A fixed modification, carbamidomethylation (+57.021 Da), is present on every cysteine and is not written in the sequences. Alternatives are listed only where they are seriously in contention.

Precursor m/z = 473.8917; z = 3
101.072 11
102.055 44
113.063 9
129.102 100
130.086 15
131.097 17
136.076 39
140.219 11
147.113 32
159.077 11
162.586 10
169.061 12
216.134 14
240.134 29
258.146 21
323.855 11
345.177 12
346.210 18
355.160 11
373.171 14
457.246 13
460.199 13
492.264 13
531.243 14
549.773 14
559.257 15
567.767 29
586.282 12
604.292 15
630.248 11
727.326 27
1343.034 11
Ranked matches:
  EGVSKEDAEEAQK (0.99)
Chemical formula: C57H94N16O26
Calculated mass: 1418.6525 Da
Precursor error: +0.5 ppm
Matched intensity: 70%
Backbone bonds with an ion: 6 of 12
Neutral mass: 1418.653 Da
Explained peaks:
147.113 → y1 +K
346.210 → y3 +AQ
604.292 → y5 +EE
460.199 → y8²⁺ +EDA
567.767 → y10²⁺ +SK
373.171 → b4
129.102 → y1-H2O
130.086 → y1-NH3
457.246 → y4-H2O
586.282 → y5-H2O
559.257 → y10-NH3²⁺
169.061 → b2-H2O
355.160 → b4-H2O
727.326 → b7-H2O
102.055 → a1
159.077 → a2
258.146 → a3
345.177 → a4
216.134 → int SK
101.072 → Imm-Q

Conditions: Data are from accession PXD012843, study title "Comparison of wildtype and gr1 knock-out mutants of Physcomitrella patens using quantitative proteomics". This sample is of Physcomitrium patens origin. The study asks how loss of the plastid/mitochondrial glutathione reductase GR1 affects the moss proteome and redox balance. Wild-type background (redox sensor line) and gr1 knockout protonema were metabolically labelled with 15N and mixed, under low light or after 1 h of high light, with one label swap per light condition. Conditions of this sample: material: protonema; treatment: low light; mixed genotypes: wild type background (plastid roGFP2 sensor line) and gr1 knockout. Proteolytic enzyme: trypsin. Precursors were fragmented using HCD; instrument: Q Exactive.